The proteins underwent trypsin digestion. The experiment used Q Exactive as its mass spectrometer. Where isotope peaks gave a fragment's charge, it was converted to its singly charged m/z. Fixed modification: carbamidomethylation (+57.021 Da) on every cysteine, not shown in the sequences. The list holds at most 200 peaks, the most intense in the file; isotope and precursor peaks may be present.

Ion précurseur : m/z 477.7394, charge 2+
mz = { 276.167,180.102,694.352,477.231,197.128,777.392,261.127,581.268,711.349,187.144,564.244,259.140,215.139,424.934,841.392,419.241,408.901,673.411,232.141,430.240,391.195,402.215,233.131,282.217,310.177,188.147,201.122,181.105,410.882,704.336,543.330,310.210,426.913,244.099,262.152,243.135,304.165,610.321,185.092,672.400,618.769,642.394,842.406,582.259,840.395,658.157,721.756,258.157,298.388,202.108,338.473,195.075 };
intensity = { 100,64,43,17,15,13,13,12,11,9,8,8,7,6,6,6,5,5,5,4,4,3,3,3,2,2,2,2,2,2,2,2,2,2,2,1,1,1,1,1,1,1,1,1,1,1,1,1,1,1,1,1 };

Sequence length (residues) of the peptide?
The peptide has 7 residues.

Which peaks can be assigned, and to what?
- 276.167: y2
- 391.195: y3
- 581.268: y4
- 694.352: y5
- 841.392: y6
- 261.127: b2
- 258.157: y2-H2O
- 259.140: y2-NH3
- 564.244: y4-NH3
- 777.392: y6-CH4SO
- 197.128: b2-CH4SO
- 310.210: b3-CH4SO
- 233.131: a2
- 304.165: IW(+3.99) internal

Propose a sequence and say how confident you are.
LM(+15.99)IW(+3.99)DTR, probability 90%